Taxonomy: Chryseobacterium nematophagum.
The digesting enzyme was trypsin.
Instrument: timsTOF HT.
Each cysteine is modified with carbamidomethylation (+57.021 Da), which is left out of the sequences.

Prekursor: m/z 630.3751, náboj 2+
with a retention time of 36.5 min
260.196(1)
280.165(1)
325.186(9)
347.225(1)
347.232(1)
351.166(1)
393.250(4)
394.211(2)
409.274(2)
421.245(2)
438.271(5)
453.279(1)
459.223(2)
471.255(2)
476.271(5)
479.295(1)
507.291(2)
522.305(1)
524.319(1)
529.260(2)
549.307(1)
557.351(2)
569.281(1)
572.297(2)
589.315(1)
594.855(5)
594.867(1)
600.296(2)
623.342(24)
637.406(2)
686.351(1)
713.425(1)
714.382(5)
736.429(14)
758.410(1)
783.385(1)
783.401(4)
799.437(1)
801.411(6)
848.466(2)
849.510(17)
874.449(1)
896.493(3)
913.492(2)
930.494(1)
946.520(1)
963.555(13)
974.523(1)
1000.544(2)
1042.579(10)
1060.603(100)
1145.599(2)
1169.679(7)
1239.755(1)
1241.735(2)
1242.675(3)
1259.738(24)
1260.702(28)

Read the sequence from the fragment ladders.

Precursor (2+) at m/z 630.3751: neutral mass 1258.736 Da.

y series read C-terminus first; origin at water plus a proton (19.018):
y2 260.196: +241.178 = a gap, perhaps K + L/I
y3 347.232: +87.036 = S
y4 476.271: +129.039 = E
y5 623.342: +147.071 = F
y6 736.429: +113.087 = L/I
y7 849.510: +113.081 = L/I
y8 963.555: +114.045 = N
y9 1060.603: +97.048 = P
Subtracting the last y ion from MH+: 199.14 = a gap, perhaps A + K

b ladder as read from the N-terminus, with a proton (1.007) as the base:
b? 524.319: +523.312 = unidentified residues
b? 637.406: +113.087 = L/I
b? 1000.544: +363.138 = unidentified residues
Step from the last b ion to MH+ less water: 241.19 = a gap, perhaps K + L/I

Result: <gap 199.14>PNLLFES<gap 241.178>, incomplete where a mass is shown. Read L as L or I.

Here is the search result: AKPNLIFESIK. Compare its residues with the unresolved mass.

199.14 Da is AK, whose residues add up to 199.132.
241.178 Da is IK, whose residues add up to 241.179.
Whole peptide: calculated 1258.729 Da, measured 1258.736.

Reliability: secure, 99%
Peak annotations: 260.20 = y2+, 347.23 = y3+, 476.27 = y4+, 623.34 = y5+, 736.43 = y6+, 849.51 = y7+, 963.56 = y8+, 1060.60 = y9+, 594.86 = y10++, 524.32 = b5+, 637.41 = b6+, 1000.54 = b9+, 946.52 = y8-NH3+, 1042.58 = y9-H2O+, 280.17 = b3-NH3+, 394.21 = b4-NH3+, 507.29 = b5-NH3+, 896.49 = b8-NH3+, 1259.74 = precursor+, 325.19 = int(PNL), 438.27 = int(PNLI), 714.38 = int(PNLIFE)